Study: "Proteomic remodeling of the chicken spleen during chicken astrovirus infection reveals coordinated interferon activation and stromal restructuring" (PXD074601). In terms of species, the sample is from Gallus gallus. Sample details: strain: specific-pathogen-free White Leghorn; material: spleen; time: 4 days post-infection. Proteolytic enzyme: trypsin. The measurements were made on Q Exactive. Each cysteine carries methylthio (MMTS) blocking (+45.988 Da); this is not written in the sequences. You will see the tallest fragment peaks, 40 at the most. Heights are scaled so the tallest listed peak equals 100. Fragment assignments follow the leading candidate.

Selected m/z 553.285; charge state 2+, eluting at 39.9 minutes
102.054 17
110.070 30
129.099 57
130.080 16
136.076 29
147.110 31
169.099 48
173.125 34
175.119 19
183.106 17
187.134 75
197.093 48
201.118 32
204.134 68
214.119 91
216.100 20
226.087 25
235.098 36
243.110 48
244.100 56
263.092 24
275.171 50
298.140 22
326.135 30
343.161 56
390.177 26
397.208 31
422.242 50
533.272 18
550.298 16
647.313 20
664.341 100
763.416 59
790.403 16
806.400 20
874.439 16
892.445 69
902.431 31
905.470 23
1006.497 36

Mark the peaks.
147.11 → y1 +K
204.13 → y2 +G
275.17 → y3 +A
422.24 → y4 +F
550.30 → y5 +Q
664.34 → y6 +N
763.42 → y7 +V
892.45 → y8 +E
1006.50 → y9 +N
214.12 → b2 +VN
343.16 → b3 +E
902.43 → b8
533.27 → y5-NH3
647.31 → y6-NH3
874.44 → y8-H2O
197.09 → b2-NH3
326.14 → b3-NH3
243.11 → internal-NQ
390.18 → internal-NQF
102.05 → E immonium

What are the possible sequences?
VNEVNQFAGK
Match confidence: 0.99